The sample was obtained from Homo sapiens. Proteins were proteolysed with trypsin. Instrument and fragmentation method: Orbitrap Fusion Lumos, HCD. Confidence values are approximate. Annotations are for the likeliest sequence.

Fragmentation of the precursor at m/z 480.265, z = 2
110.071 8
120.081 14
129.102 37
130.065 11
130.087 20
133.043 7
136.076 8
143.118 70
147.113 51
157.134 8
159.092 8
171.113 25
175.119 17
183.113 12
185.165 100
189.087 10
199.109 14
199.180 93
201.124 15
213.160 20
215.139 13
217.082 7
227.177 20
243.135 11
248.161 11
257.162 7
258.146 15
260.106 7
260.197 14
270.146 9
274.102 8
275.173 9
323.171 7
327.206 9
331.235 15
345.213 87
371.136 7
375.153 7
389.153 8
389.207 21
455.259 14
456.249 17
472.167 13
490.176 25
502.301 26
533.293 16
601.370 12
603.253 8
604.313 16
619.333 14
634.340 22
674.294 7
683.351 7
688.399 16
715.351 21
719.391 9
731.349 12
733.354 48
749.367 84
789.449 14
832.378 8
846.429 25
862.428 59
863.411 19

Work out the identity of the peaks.
y1 at 147.113 | y2 at 248.161 | y3 at 345.213 | y5 at 604.313 | y6 at 733.354 | y7 at 846.429 | b2 at 227.177 | y1-H2O at 129.102 | y1-NH3 at 130.087 | y3-H2O at 327.206 | y4-H2O at 455.259 | y4-NH3 at 456.249 | y6-H2O at 715.351 | a2 at 199.180

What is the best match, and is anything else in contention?
LLEMQPTK
Confidence: 99%
Probable co-eluting peptide: VLDTSDALK (2+), giving b2 at 213.160 | y2 at 260.197 | y3 at 331.235 | y5 at 533.293 | y6 at 634.340 | y7 at 749.367